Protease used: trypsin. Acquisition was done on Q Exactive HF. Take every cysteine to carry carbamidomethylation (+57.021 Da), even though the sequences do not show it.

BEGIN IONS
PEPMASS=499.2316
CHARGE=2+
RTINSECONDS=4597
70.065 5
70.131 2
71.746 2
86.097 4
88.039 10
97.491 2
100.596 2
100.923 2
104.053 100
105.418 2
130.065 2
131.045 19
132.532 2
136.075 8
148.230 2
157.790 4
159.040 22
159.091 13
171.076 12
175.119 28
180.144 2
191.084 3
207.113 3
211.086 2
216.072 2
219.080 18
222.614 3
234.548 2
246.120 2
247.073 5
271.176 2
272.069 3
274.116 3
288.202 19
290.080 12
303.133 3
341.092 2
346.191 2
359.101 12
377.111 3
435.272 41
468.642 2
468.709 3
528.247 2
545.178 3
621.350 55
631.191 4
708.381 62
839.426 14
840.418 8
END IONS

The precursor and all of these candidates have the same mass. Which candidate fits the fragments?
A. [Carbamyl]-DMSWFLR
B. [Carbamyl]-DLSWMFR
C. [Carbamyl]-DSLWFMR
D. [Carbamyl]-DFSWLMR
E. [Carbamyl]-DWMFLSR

A
Matched fragment ions of the b and y series: 9 for A, 3 for B, 3 for C, 3 for D and 3 for E.

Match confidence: good, 90%
What each peak is: 175.119 is y1 +R, 288.202 is y2 +L, 435.272 is y3 +F, 621.350 is y4 +W, 708.381 is y5 +S, 839.426 is y6 +M, 159.040 is b1 +[Carbamyl]-D, 290.080 is b2 +M, 377.111 is b3 +S, 271.176 is y2-NH3, 272.069 is b2-H2O, 359.101 is b3-H2O, 545.178 is b4-H2O, 131.045 is a1, 191.084 is MS-CO internal, 219.080 is MS internal, 274.116 is SW internal, 86.097 is immonium L/I, 88.039 is immonium D, 104.053 is immonium M, 159.091 is immonium W